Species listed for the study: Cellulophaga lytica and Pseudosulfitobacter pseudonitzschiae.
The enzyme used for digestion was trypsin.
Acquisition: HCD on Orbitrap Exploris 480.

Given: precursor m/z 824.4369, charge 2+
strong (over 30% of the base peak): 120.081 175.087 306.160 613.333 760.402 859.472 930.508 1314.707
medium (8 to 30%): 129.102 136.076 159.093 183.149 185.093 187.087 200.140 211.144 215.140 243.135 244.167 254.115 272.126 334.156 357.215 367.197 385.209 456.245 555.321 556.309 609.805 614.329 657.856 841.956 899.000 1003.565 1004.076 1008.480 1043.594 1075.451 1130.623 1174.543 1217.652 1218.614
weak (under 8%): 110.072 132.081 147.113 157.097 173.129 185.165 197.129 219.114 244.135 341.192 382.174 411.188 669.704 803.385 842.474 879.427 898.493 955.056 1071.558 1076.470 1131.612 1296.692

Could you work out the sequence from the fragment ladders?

In neutral form, the 2+ precursor at m/z 824.4369 has a mass of 1646.859 Da.

y ladder from the C-terminus, baseline water + proton = 19.018:
y1 147.113: +128.095 = K
y2 244.167: +97.054 = P
y? 556.309: +312.142 = an unread stretch
y? 613.333: +57.024 = G
y? 760.402: +147.069 = F
y? 859.472: +99.070 = V
y? 930.508: +71.036 = A
y? 1043.594: +113.086 = L/I
y? 1130.623: +87.029 = S
y? 1217.652: +87.029 = S
y? 1314.707: +97.055 = P
MH+ - last y ion: 333.16 = tentatively F + W, order unknown

Sequence with mass gaps: <333.16>PSSLAVFG<312.142>PK. Read L as L or I.

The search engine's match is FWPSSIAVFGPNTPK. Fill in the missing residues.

333.16 Da is FW, whose residues add up to 333.148.
312.142 Da is PNT, whose residues add up to 312.143.
Its calculated mass is 1646.846 Da, and the precursor gives 1646.859.

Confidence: good
Annotation:
y1 147.113
y2 244.167
y5 556.309
y6 613.333
y7 760.402
y8 859.472
y9 930.508
y10 1043.594
y11 1130.623
y12 1217.652
y13 1314.707
y13++ 657.856
b2 334.156
y1-H2O 129.102
y13-H2O 1296.692
a2 306.160
int PS-CO 157.097
int PS 185.093
int PSS-H2O 254.115
int PSS 272.126
int PSSI 385.209
int PSSIA 456.245
Imm-F 120.081
Imm-W 159.093